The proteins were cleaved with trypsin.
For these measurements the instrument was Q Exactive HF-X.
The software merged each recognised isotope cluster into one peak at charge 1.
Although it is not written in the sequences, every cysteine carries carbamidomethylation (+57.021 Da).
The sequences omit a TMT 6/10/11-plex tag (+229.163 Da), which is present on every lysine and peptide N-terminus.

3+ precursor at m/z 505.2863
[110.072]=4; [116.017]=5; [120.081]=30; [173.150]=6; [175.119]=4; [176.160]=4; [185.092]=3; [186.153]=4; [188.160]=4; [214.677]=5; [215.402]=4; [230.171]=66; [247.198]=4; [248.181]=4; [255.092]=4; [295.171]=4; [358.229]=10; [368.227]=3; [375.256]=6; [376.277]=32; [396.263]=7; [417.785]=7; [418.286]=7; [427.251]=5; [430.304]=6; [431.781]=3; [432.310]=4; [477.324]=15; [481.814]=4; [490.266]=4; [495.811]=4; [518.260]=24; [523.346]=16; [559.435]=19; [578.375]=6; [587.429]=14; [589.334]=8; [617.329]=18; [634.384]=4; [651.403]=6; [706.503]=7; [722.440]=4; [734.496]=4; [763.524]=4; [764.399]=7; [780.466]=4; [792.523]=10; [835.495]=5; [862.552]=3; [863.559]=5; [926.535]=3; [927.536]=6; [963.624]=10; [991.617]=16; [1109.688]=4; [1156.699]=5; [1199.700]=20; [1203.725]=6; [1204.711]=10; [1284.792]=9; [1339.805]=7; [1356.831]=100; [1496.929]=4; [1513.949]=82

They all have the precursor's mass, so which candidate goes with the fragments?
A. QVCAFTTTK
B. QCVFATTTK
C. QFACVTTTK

Answer: B

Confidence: 0.99
Fragment assignments: 120.081 -> immonium F; 230.171 -> whole tag; 358.229 -> b1; 376.277 -> y1; 477.324 -> y2; 490.266 -> a2; 518.260 -> b2; 578.375 -> y3; 589.334 -> a3; 617.329 -> b3; 764.399 -> b4